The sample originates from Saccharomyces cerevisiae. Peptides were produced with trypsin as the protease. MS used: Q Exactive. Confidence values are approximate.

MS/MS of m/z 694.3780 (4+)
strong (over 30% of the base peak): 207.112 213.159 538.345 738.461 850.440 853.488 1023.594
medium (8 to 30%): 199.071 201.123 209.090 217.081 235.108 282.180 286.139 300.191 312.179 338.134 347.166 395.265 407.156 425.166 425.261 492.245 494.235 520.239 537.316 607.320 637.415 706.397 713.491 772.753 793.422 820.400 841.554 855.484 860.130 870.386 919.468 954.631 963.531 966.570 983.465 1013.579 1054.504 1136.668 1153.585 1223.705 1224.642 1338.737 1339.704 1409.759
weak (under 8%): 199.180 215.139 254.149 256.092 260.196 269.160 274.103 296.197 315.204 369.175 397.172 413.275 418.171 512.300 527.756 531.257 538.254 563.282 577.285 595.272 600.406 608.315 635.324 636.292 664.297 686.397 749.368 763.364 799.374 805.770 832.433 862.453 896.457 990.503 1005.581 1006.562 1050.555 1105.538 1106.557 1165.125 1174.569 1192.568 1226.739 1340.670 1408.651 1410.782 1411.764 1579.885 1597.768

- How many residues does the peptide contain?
  It contains 28 residues.

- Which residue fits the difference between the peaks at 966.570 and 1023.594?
  A residue mass of 57.021, that of glycine (G), matches the observed gap of 57.024.

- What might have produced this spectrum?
  LVSFGGAGGQHAIAVADSLGIDTVLIHR, probability 0.99

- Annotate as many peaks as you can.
  b2+: 213.159
internal ADS-H2O: 256.092
internal ADS: 274.103
b3-H2O+: 282.180
internal VAD: 286.139
b3+: 300.191
y2+: 312.179
y3+: 425.261
y9++: 512.300
y4+: 538.345
y5+: 637.415
y6+: 738.461
y7+: 853.488
b20-NH3++: 896.457
y8+: 966.570
y9-H2O+: 1005.581
y9-NH3+: 1006.562
y9+: 1023.594
y10+: 1136.668
y11+: 1223.705
y12+: 1338.737
y15+: 1579.885